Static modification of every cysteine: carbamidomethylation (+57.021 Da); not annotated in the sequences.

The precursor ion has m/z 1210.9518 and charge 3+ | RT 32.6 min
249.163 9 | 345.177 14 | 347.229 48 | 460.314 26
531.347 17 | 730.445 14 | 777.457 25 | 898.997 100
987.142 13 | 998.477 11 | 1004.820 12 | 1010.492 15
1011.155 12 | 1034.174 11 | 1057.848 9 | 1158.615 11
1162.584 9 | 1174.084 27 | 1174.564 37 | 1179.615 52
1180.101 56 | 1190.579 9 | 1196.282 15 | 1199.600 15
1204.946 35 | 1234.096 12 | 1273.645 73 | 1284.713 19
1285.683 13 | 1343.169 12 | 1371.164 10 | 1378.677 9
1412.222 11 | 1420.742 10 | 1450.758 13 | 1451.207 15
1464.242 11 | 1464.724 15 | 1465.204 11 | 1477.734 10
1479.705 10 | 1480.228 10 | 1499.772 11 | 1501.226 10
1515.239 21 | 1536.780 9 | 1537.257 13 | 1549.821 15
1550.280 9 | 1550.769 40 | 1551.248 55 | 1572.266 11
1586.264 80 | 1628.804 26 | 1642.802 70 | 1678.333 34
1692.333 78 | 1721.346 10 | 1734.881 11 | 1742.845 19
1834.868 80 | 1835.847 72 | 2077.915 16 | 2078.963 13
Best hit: ATATSTTASPLRDGFGGQDGGELRPLQSEGAAALVTK
Posterior probability: 90%
Precursor error: +1.4 ppm
Cleavages seen: 17 of 36
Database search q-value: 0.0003
Protein match: Prolyl hydroxylase EGLN2 (EGLN2, Q96KS0)
Residues: 66-102
Neutral mass: 3629.834 Da
Stretches of unproven order: A1-T4, S5-T6, T7-R12, G14-F15, G16-D19, G20-E22, L23-R24, P25-Q27, S28-E29
Peak labels:
249.163 9 [?] | 345.177 14 [b4] | 347.229 48 [y3] | 460.314 26 [y4]
531.347 17 [y5] | 730.445 14 [y8] | 777.457 25 [y15++] | 898.997 100 [y18++]
987.142 13 [?] | 998.477 11 [?] | 1004.820 12 [?] | 1010.492 15 [?]
1011.155 12 [?] | 1034.174 11 [?] | 1057.848 9 [?] | 1158.615 11 [b12]
1162.584 9 [?] | 1174.084 27 [b24++] | 1174.564 37 [?] | 1179.615 52 [y24++]
1180.101 56 [?] | 1190.579 9 [?] | 1196.282 15 [?] | 1199.600 15 [?]
1204.946 35 [precursor-H2O+++] | 1234.096 12 [?] | 1273.645 73 [b13] | 1284.713 19 [y13]
1285.683 13 [?] | 1343.169 12 [b27++] | 1371.164 10 [?] | 1378.677 9 [?]
1412.222 11 [?] | 1420.742 10 [?] | 1450.758 13 [?] | 1451.207 15 [b29++]
1464.242 11 [?] | 1464.724 15 [?] | 1465.204 11 [?] | 1477.734 10 [b15]
1479.705 10 [b30++] | 1480.228 10 [?] | 1499.772 11 [?] | 1501.226 10 [?]
1515.239 21 [b31++] | 1536.780 9 [?] | 1537.257 13 [?] | 1549.821 15 [y31++]
1550.280 9 [?] | 1550.769 40 [b32++] | 1551.248 55 [?] | 1572.266 11 [?]
1586.264 80 [b33++] | 1628.804 26 [?] | 1642.802 70 [b34++] | 1678.333 34 [?]
1692.333 78 [b35++] | 1721.346 10 [y35-NH3++] | 1734.881 11 [?] | 1742.845 19 [b36++]
1834.868 80 [b19] | 1835.847 72 [?] | 2077.915 16 [b22] | 2078.963 13 [?]

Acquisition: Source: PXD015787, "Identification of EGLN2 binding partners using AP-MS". The sample comes from Homo sapiens. Recorded for this sample: material: cell lysate GST pull-down; extract: GST affinity purification, tryptic peptides. The digestion used trypsin. Instrument and fragmentation method: Q Exactive, HCD.